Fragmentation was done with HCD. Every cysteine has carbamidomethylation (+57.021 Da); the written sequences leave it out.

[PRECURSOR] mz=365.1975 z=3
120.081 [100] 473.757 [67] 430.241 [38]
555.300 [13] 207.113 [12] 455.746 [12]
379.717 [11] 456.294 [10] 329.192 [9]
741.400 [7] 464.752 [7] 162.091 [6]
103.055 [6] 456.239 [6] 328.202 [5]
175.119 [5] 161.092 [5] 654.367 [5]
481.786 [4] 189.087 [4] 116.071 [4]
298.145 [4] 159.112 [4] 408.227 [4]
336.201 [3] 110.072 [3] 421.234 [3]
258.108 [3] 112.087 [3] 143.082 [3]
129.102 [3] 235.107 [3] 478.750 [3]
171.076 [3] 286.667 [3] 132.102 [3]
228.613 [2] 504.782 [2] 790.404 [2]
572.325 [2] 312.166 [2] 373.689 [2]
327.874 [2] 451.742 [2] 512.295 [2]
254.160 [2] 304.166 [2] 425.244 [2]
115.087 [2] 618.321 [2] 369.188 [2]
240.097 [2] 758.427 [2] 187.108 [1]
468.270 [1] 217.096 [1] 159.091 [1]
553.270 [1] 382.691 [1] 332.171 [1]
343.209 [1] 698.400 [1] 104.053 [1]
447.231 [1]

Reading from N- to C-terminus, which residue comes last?
R (arginine).

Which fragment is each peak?
175.119 = y1 +R, 329.192 = y3 +PG, 572.325 = y5 +SR, 286.667 = y5++, 336.201 = y6++ +V, 758.427 = y7 +S, 379.717 = y7++, 430.241 = y8++ +T, 473.757 = y9++ +S, 235.107 = b2 +FS, 312.166 = y3-NH3, 468.270 = y4-NH3, 555.300 = y5-NH3, 654.367 = y6-NH3, 741.400 = y7-NH3, 421.234 = y8-H2O++, 464.752 = y9-H2O++, 217.096 = b2-H2O, 207.113 = a2, 159.112 = internal SV-CO, 161.092 = internal ST-CO, 171.076 = internal ST-H2O, 187.108 = internal SV, 189.087 = internal ST, 254.160 = internal RP, 343.209 = internal VSR, 112.087 = R-NH3 immonium, 120.081 = F immonium

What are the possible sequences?
FSTSVSRPGR
Confidence in the match: 0.99

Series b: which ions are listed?
b2.

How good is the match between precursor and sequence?
The m/z calculates to 365.1965, so the error is +2.8 ppm.

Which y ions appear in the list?
y1, y3, y5, y6, y7, y8 and y9.

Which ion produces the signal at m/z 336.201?
Ion y6++ is the peak at m/z 336.201: the last 6 residues (VSRPGR), charge 2+.